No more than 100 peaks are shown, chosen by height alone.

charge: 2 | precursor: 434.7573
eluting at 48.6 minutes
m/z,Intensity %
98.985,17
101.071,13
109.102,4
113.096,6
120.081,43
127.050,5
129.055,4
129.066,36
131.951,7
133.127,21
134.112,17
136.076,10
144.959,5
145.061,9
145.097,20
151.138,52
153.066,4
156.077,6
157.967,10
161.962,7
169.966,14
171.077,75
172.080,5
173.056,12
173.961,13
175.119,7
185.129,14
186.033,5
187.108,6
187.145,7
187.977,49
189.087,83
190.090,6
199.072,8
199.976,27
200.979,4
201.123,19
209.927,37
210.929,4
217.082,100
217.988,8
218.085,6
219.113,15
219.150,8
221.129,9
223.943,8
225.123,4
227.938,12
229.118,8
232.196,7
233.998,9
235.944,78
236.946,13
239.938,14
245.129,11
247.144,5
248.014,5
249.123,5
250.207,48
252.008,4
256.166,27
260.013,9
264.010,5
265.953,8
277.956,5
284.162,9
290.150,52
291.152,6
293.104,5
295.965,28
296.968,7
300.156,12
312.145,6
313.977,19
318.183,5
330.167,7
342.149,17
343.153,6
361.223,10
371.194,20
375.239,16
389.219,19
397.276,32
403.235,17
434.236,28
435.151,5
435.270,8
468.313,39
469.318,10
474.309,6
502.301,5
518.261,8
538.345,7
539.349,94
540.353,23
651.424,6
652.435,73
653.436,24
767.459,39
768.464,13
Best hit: TDIAAFVK[Label:2H(4)]
Conf.: very strong, 99%
PTMs: a SILAC label on K8
Elemental formula: C40H61[2H]4N9O12
Theoretical neutral mass: 867.5004 Da
Precursor mass error: -0.4 ppm
Explained intensity: 50%
Cleavages seen: 7 of 7
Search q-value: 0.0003
Protein match: Dual specificity mitogen-activated protein kinase kinase 3 (MAP2K3, P46734)
Protein's organism: Homo sapiens
Residues the ladder does not order: none
Fragment ions: {"120.081": "F immonium", "133.127": "y1-H2O", "134.112": "y1-NH3", "151.138": "y1", "189.087": "a2", "190.090": "a2 isotope", "199.072": "b2-H2O", "217.082": "b2", "218.085": "b2 isotope", "232.196": "y2-H2O", "250.207": "y2", "256.166": "int IAA", "290.150": "int AAF", "291.152": "int AAF isotope", "300.156": "int DIA", "318.183": "int AFV", "330.167": "b3", "371.194": "int DIAA", "389.219": "int AAFV", "397.276": "y3", "403.235": "int IAAF", "468.313": "y4", "469.318": "y4 isotope", "539.349": "y5", "540.353": "y5 isotope", "652.435": "y6", "653.436": "y6 isotope", "767.459": "y7", "768.464": "y7 isotope"}

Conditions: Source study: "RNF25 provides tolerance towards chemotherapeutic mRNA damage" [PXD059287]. Sample from Homo sapiens. Recorded for this sample: strain: HAP1; material: cells; dose: 5 µM; time: 4 hours; extract: diGly (ubiquitin remnant) peptide enrichment. enzyme=trypsin. The fragmentation method was HCD, and the measurements were made on Q Exactive Plus.